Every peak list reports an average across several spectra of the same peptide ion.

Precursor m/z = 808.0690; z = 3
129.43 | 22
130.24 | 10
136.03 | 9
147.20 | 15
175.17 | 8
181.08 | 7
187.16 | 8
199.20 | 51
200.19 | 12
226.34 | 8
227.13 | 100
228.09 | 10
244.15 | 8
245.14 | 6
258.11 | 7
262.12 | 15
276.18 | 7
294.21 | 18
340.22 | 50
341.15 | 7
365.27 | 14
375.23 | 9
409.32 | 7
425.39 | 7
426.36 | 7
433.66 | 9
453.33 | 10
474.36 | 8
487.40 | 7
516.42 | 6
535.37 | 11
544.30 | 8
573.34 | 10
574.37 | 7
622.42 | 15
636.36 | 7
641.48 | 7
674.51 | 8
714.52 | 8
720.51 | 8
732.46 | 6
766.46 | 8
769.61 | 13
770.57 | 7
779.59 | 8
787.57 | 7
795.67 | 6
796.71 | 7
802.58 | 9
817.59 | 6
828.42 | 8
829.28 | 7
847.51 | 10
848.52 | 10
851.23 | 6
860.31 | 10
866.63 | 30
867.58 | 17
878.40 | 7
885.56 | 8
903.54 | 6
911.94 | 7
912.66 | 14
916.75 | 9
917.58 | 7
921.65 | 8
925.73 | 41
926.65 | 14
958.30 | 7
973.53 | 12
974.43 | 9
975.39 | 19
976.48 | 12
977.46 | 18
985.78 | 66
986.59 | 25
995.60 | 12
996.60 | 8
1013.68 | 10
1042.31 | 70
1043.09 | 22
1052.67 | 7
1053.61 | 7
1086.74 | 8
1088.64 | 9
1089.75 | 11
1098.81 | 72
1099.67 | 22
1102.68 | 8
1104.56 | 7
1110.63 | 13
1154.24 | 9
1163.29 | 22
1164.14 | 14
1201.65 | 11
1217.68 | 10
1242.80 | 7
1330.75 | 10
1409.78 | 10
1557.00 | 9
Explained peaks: y1 = 147.20 | a2 = 199.20 | b2 = 227.13 | y2-18 = 276.18 | y2 = 294.21 | b3 = 340.22 | y3 = 365.27 | b4 = 453.33 | y5 = 535.37 | y6 = 622.42 | b12^2 = 714.52 | y14^2 or y7 = 769.61 | y15^2 = 847.51 | y8-18 = 848.52 | y8 = 866.63 | y8 13C = 867.58 | b7 = 885.56 | y16^2 = 911.94 | y17^2 = 985.78 | y9 = 995.60 | b8 = 1013.68 | y18^2 = 1042.31 | y19-18^2 = 1089.75 | y19^2 = 1098.81 | y10 or b9 = 1110.63 | y20-18^2 = 1154.24 | y20^2 = 1163.29 | y13 = 1409.78
Likeliest peptide: PEIIFERQPSDDEPFSGLAFK [99%]
Calculated monoisotopic mass: 2421.1852 Da
Matched intensity: 49%
Bond coverage: 15 of 20

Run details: The origin of the sample is Zea mays. Fragmentation was done with HCD. MS2 resolution: low (0.5 m/z tolerance).